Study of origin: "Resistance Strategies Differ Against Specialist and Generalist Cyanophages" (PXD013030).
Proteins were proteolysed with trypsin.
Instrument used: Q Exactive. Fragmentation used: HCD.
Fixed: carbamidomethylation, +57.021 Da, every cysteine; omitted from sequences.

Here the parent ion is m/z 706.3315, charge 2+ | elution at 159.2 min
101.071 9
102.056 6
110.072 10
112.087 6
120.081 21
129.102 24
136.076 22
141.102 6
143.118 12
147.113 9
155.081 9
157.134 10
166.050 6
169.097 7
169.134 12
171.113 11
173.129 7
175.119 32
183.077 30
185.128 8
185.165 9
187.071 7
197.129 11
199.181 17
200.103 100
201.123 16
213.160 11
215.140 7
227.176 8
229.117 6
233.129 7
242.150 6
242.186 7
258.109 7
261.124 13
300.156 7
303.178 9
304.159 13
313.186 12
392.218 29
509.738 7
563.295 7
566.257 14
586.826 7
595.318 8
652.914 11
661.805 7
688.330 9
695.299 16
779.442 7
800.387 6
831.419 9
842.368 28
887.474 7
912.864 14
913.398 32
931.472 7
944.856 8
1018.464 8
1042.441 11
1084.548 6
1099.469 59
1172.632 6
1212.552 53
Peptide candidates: {"AQLGEAFEFDRE": 0.99}
Formula: C62H90N16O22; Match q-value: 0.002; Observed mass: 1410.648 Da; Residues the ladder does not order: A1-Q2, F9-D10, R11-E12
Interpreted peaks: 101.071 immonium Q | 102.056 immonium E | 112.087 immonium R-NH3 | 120.081 immonium F | 143.118 int LG-CO | 171.113 int LG | 183.077 b(2)-NH3 | 187.071 int GE | 200.103 b(2) | 242.150 int QL | 258.109 int GEA | 300.156 int LGE | 304.159 y(2) | 313.186 b(3) | 566.257 y(4) | 661.805 y(11)-H2O(2+) | 695.299 y(5) | 842.368 y(6) | 913.398 y(7) | 1042.441 y(8) | 1099.469 y(9) | 1212.552 y(10)